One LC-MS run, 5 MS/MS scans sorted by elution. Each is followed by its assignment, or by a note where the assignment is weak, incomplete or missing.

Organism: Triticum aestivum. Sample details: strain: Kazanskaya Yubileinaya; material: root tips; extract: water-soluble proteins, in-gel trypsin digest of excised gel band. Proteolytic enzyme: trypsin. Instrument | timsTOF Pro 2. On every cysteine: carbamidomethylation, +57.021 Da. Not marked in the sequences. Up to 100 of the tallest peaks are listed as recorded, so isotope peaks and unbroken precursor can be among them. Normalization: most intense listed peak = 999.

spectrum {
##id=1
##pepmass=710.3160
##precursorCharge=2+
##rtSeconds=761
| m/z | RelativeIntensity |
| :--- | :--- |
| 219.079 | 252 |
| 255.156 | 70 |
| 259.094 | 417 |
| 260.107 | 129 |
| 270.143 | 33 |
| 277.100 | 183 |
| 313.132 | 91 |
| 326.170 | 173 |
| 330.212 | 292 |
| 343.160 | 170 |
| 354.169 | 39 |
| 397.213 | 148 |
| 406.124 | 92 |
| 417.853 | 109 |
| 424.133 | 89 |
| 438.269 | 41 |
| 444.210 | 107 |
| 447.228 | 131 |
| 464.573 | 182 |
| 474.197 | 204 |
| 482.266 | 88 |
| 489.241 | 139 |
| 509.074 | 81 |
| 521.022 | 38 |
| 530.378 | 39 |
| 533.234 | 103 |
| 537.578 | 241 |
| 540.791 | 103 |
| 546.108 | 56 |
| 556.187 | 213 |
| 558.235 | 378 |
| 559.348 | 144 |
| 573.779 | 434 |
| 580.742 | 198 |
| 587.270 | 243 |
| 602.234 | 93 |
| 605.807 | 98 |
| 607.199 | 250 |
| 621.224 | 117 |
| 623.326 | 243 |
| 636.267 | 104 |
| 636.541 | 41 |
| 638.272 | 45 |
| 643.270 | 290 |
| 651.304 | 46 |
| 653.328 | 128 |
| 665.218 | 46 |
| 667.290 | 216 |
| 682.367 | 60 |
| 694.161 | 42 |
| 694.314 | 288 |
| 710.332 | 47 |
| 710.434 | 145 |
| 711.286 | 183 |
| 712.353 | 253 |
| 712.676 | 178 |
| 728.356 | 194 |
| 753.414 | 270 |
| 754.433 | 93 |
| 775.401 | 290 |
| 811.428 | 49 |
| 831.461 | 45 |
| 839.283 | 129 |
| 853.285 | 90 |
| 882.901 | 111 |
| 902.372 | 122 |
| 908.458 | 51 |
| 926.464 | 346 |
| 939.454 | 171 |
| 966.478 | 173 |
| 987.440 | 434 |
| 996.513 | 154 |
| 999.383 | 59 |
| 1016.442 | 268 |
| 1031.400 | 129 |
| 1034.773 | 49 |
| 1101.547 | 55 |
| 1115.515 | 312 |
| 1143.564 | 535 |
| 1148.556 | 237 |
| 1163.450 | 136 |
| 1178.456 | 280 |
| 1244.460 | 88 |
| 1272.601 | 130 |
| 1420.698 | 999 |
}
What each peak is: 259.09 y2-H2O; 277.10 y2; 397.21 b8-NH3 2+; 406.12 y3-H2O; 424.13 y3; 753.41 b7; 853.29 y8; 996.51 b10; 1178.46 y11; 1272.60 b12
Top candidate: LKPEVADGDAM(ox)EE
Certainty: strong
Competing matches: none
Calculated mass: 1418.6235 Da
Order not fixed by the main ion series: L1-K2, P3-V5, A6-D7, G8-A10

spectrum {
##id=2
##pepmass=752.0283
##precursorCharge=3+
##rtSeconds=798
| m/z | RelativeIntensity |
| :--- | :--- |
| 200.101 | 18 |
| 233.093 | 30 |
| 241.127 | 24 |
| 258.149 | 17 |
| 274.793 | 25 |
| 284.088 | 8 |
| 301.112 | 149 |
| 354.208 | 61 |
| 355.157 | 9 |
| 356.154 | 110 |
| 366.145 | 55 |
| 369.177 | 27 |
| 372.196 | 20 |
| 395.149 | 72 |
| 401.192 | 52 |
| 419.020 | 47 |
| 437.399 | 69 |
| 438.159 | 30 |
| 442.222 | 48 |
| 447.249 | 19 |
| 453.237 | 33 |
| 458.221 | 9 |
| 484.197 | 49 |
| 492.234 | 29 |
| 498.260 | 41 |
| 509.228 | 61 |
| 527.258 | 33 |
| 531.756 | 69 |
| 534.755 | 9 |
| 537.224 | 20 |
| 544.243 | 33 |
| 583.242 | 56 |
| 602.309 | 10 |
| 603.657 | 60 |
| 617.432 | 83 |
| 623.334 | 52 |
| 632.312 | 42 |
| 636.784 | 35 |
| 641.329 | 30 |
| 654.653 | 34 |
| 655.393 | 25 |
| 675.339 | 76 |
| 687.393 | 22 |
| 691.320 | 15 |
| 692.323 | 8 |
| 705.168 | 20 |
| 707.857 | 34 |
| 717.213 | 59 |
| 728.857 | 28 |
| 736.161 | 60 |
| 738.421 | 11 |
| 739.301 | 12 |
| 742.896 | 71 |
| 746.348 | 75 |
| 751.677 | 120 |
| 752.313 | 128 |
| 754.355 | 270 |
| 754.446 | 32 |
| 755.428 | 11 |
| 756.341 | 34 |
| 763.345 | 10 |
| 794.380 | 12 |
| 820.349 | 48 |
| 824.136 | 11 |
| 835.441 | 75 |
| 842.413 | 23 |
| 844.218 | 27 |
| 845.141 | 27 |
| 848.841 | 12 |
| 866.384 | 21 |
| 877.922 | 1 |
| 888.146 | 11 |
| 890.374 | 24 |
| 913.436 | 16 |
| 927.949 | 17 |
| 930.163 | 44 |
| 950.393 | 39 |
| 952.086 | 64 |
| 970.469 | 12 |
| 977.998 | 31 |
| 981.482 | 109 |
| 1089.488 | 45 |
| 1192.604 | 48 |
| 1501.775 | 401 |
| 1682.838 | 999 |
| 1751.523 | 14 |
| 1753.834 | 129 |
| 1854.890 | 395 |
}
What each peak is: 284.09 b3-NH3; 301.11 b3; 484.20 b5-NH3; 534.76 y11-H2O 2+; 707.86 y15 2+; 746.35 prec-NH3 3+; 927.95 y21 2+; 1682.84 y19; 1753.83 y20; 1854.89 y21
Top candidate: ANDVTAPGGGALSGGSRPVEGGGDR
Certainty: weak
Competing matches: none

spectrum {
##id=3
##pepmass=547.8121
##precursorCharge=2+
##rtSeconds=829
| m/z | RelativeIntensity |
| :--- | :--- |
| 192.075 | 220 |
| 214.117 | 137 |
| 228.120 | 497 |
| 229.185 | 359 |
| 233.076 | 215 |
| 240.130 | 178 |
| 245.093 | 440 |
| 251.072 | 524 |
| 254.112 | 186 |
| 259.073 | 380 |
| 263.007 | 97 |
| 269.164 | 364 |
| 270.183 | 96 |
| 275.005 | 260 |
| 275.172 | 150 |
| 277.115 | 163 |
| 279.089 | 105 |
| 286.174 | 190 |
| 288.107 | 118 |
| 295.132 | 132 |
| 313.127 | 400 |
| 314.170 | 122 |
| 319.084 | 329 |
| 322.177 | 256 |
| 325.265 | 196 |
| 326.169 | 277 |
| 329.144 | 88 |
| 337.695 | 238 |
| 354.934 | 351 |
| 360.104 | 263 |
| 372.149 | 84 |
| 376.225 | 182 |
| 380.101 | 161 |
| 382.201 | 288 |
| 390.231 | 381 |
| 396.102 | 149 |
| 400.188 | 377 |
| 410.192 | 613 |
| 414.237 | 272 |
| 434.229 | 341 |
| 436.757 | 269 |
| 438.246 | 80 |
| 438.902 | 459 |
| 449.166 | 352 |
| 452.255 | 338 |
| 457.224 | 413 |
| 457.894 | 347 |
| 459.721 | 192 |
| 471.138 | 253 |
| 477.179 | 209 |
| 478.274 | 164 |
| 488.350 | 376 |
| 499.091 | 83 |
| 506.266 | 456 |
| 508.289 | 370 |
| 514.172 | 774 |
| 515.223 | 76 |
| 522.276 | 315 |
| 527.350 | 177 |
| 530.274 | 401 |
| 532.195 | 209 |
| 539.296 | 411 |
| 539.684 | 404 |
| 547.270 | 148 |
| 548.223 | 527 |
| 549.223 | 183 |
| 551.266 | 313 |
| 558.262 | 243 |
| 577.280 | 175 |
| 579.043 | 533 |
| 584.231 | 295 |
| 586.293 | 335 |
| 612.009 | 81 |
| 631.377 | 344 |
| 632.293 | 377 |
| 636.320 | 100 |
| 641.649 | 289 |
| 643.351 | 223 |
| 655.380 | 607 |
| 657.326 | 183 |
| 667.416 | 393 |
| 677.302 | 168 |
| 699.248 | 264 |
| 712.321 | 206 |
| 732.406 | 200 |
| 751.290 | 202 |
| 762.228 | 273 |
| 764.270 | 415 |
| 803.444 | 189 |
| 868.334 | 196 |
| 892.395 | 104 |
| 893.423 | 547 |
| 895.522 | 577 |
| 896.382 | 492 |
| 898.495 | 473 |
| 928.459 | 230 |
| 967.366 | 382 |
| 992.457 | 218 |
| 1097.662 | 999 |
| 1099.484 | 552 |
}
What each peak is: 275.17 y2; 329.14 b3; 539.30 prec-NH3 2+; 667.42 y6; 803.44 b8-NH3; 895.52 y8
Top candidate: QAEVVPPVQK
Certainty: strong
Competing matches: none
Calculated mass: 1093.6132 Da
Order not fixed by the main ion series: Q1-A2, V5-V8, Q9-K10

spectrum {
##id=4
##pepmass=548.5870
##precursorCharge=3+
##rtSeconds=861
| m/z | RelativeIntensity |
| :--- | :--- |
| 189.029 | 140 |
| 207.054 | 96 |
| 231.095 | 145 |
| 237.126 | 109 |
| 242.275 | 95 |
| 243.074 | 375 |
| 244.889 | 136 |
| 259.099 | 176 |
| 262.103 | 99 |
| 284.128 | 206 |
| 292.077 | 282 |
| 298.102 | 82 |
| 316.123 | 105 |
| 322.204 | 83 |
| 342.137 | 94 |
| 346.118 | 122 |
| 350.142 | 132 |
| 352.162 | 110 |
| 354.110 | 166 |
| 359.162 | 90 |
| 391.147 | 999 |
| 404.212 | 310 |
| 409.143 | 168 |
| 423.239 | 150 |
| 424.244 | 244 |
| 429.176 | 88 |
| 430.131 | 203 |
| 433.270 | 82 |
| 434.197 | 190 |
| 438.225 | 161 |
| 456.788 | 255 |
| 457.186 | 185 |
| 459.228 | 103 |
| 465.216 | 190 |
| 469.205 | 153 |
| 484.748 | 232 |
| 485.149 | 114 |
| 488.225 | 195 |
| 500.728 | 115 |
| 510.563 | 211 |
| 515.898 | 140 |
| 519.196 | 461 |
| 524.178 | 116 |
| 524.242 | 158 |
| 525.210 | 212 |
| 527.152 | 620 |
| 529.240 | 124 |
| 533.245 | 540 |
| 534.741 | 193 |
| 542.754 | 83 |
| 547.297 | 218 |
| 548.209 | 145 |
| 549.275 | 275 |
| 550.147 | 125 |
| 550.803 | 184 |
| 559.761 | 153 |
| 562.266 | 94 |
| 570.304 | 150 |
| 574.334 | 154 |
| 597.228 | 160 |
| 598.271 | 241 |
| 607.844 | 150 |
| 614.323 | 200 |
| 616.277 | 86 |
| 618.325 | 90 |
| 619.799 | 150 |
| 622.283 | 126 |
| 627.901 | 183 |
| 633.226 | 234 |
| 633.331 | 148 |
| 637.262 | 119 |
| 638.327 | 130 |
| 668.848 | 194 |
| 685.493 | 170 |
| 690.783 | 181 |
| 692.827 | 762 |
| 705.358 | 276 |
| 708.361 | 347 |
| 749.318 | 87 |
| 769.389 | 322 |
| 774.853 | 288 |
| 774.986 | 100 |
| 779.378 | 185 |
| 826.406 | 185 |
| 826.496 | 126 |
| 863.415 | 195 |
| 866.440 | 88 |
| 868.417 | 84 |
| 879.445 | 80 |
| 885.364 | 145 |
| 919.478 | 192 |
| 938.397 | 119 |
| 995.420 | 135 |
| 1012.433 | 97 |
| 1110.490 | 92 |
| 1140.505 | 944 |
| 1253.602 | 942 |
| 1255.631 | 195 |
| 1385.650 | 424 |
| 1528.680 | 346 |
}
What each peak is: 391.15 b3; 404.21 y4; 484.75 y9 2+; 533.25 y10-H2O 2+; 614.32 y6-H2O; 692.83 y13 2+; 749.32 b14 2+; 769.39 y7; 879.45 y8-H2O; 995.42 b9-NH3; 1012.43 b9; 1140.51 y11; 1253.60 y12
Top candidate: VCMLGDAQHVEEAGK
Certainty: strong
Competing matches: VCMLGDAQHVGEAEK (very weak)
More than one sequence is compatible with the scan.
Calculated mass: 1642.7443 Da
Order not fixed by the main ion series: V1-C2, G5-D6, A7-Q8, V10-E11, E12-G14

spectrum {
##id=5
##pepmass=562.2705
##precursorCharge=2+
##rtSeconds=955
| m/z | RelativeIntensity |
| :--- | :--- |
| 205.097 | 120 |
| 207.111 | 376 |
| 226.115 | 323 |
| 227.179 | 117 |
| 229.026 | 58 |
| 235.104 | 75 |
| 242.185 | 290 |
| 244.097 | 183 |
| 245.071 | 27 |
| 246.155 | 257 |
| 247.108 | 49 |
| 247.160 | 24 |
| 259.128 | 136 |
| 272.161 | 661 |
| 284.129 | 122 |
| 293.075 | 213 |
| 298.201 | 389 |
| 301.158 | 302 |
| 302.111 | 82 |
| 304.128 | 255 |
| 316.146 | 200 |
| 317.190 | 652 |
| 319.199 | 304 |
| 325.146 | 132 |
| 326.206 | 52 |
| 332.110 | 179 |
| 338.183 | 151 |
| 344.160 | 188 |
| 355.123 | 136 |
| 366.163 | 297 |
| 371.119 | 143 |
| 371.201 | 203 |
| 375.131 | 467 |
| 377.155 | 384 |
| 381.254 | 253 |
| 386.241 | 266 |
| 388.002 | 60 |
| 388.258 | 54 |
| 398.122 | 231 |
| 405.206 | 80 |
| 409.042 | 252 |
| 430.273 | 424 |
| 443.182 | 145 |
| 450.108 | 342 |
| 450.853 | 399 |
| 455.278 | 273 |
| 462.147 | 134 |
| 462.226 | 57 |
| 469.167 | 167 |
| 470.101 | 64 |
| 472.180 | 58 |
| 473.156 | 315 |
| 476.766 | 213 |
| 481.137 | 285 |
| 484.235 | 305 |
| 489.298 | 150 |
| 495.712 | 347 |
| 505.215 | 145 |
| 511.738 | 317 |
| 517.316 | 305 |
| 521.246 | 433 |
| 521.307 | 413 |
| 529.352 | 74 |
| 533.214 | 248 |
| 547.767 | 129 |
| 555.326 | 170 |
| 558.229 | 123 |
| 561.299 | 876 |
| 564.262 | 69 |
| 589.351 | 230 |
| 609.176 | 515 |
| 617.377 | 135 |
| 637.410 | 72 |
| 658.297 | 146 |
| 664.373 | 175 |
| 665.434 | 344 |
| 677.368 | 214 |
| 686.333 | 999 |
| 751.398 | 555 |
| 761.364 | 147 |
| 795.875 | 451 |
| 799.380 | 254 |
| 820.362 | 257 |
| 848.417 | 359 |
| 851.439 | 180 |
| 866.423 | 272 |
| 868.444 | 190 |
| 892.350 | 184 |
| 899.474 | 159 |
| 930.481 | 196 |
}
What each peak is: 246.16 y2; 247.16 y2 iso1; 317.19 y3; 355.12 b4-H2O; 430.27 y4; 517.32 y5; 664.37 y6; 751.40 y7; 848.42 y8-H2O; 866.42 y8
Top candidate: AGEDSFSLAAR
Certainty: very strong
Competing matches: none
Calculated mass: 1122.5306 Da
Order not fixed by the main ion series: A1-E3, A10-R11